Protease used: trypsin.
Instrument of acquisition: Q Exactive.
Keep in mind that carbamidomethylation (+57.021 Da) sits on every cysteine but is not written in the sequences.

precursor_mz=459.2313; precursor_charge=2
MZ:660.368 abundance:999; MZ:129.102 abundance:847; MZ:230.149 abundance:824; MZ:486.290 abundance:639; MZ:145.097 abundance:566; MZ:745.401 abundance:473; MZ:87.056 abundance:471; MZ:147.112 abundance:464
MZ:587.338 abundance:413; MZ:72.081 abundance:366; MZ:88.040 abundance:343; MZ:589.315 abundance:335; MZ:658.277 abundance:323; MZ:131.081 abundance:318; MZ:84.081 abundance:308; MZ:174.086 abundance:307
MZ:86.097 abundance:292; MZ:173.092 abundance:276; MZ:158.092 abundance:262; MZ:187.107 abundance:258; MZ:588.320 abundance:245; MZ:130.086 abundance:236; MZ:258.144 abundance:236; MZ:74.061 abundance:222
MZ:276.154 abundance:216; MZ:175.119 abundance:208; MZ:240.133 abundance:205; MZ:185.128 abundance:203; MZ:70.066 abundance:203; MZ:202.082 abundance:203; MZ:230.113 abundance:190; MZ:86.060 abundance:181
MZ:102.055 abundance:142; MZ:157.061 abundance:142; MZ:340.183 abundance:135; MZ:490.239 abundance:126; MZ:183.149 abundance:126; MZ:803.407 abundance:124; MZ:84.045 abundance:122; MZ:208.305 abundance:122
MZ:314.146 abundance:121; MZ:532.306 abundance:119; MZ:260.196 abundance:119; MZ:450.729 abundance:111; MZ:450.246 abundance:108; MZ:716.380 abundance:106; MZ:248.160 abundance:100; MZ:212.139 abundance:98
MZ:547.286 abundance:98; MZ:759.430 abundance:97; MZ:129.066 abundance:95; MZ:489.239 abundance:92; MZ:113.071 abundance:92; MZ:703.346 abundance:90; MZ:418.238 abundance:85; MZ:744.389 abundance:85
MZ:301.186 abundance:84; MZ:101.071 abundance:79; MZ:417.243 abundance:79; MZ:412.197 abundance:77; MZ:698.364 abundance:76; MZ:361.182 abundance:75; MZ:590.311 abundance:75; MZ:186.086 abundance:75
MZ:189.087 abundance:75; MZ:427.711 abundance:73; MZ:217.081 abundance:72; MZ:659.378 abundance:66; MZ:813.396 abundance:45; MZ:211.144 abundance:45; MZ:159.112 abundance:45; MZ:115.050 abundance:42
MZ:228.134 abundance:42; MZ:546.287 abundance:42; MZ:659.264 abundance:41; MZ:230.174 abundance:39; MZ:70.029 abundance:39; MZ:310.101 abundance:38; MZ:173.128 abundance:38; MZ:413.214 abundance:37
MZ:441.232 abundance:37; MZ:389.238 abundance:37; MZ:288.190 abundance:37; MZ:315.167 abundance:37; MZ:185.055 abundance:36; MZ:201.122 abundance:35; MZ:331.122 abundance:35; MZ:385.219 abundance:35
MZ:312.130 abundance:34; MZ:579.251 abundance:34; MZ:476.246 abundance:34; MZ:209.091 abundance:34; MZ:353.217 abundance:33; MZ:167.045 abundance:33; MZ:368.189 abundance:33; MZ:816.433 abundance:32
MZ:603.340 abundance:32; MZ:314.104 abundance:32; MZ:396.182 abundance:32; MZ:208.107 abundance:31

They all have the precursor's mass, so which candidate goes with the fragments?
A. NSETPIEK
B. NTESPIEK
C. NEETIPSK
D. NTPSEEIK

A (NSETPIEK).

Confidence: 99%
Fragment ions: y1-H2O 129.102, y4 486.290, a1 87.056, y1 147.112, y5 587.338, immonium K-NH3 84.081, a2 174.086, immonium L/I 86.097, y1-NH3 130.086, y2-H2O 258.144, immonium T 74.061, y2 276.154, immonium P 70.066, b2 202.082, immonium E 102.055, int. PIE 340.183, y7 803.407, immonium E-H2O 84.045, y6 716.380, y6-H2O 698.364, int. ETPI 441.232, y3 389.238, b2-NH3 185.055, b3 331.122